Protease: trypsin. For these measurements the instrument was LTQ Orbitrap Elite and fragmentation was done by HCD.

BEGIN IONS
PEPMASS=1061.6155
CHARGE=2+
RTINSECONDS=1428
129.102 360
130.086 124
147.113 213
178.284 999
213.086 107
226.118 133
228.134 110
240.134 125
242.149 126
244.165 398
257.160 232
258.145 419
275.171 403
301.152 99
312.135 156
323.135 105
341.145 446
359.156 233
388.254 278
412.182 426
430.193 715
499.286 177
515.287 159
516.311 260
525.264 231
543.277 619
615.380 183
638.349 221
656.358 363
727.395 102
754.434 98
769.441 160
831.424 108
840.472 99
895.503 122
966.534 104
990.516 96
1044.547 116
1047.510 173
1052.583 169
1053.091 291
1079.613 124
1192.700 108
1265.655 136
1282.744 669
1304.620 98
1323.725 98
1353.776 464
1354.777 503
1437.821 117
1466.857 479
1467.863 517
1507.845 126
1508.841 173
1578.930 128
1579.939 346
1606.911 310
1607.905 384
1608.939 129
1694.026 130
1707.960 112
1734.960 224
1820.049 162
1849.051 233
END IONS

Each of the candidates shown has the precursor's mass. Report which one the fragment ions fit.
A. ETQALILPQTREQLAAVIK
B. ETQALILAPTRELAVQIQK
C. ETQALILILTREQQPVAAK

Selected: B, ETQALILAPTRELAVQIQK. The b and y ion matches total 9 for A, 20 for B and 11 for C.

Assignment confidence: 0.99
Ion assignments: 129.102 y1-H2O, 130.086 y1-NH3, 147.113 y1, 213.086 b2-H2O, 228.134 internal VQ, 242.149 internal QI, 257.160 y2-H2O, 258.145 y2-NH3, 275.171 y2, 301.152 internal TQA, 341.145 b3-H2O, 359.156 b3, 388.254 y3, 412.182 b4-H2O, 430.193 b4, 499.286 y4-NH3, 516.311 y4, 525.264 b5-H2O, 543.277 b5, 615.380 y5, 638.349 b6-H2O, 656.358 b6, 754.434 b14++, 769.441 b7, 840.472 b8, 1053.091 precursor-NH3++, 1282.744 y11, 1323.725 b12, 1353.776 y12, 1354.777 y12 M+1, 1466.857 y13, 1467.863 y13 M+1, 1507.845 b14, 1508.841 b14 M+1, 1579.939 y14, 1606.911 b15, 1607.905 b15 M+1, 1734.960 b16